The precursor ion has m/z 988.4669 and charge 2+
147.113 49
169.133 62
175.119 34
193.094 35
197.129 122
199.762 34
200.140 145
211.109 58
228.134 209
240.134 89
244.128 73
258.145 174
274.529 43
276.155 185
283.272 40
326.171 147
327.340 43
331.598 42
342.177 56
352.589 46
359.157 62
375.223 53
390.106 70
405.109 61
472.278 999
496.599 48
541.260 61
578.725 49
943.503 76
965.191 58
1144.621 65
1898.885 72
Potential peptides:
  NLNC[Carbamidomethyl]DESSLTGEAIPVEK, probability 90%
Formula: C81H134N22O33S
Error: -0.6 ppm
Share of listed intensity explained: 75%
Backbone bonds with an ion: 7 of 17
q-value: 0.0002
Measured neutral mass: 1974.919 Da
Order taken from the database: N1-L2, C4-L9, T10-I14
Ions assigned: {"147.11": "y1", "169.13": "PV-CO internal", "197.13": "PV internal", "200.14": "a2", "211.11": "b2-NH3", "228.13": "b2", "258.15": "y2-H2O", "276.16": "y2", "326.17": "PVE internal", "342.18": "b3", "359.16": "TGEA internal", "375.22": "y3", "390.11": "NC[Carbamidomethyl]D internal", "405.11": "C[Carbamidomethyl]DE internal", "472.28": "y4", "943.50": "y9"}

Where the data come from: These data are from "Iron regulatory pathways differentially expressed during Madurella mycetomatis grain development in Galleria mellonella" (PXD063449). The specimen is from Madurella mycetomatis. Experimental condition: strain: MM55; material: mycelia; treatment: iron limitation; time: 7 days; medium: iron-deplete yeast nitrogen base with glucose and glutamine, pH 6.5; extract: SDS lysate, FASP tryptic digest. The protease used was trypsin. MS/MS on Q Exactive, fragmentation by HCD.